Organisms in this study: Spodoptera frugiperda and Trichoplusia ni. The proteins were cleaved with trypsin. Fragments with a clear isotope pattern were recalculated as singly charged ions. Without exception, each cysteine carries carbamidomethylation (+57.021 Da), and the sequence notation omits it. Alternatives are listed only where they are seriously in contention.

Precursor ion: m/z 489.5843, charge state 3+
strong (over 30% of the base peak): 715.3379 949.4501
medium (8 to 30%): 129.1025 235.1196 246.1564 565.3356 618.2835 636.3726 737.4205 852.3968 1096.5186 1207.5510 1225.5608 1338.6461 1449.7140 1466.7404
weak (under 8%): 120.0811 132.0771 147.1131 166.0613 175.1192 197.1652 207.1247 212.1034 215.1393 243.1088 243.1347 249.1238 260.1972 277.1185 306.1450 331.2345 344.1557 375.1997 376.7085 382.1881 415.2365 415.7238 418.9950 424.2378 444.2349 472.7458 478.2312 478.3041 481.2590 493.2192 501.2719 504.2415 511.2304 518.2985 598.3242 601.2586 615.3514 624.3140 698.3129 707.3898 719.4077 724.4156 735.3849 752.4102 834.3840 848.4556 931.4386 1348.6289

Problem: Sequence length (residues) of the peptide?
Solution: Length: 12 residues.

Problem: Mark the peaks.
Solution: 175.12: y1+ +R | 246.16: y2+ +A | 375.20: y3+ +E | 504.24: y4+ +E | 618.28: y5+ +N | 715.34: y6+ +P | 852.40: y7+ +H | 949.45: y8+ +P | 1096.52: y9+ +F | 1225.56: y10+ +E | 1338.65: y11+ +I | 518.30: b4+ | 615.35: b5+ +P | 752.41: b6+ +H | 376.71: b6++ | 601.26: y5-NH3+ | 698.31: y6-NH3+ | 834.38: y7-H2O+ | 931.44: y8-H2O+ | 1207.55: y10-H2O+ | 501.27: b4-NH3+ | 598.32: b5-NH3+ | 735.38: b6-NH3+ | 724.42: a6+ | 1466.74: prec+ | 207.12: internal PH-CO | 212.10: internal PN | 215.14: internal IE-CO | 235.12: internal PH | 243.13: internal IE | 249.12: internal EF-CO | 277.12: internal EF | 382.19: internal FPH | 511.23: internal EFPH | 120.08: imm(F)

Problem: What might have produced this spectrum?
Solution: KIEFPHPNEEAR
Conf.: 99%
Next best: nothing close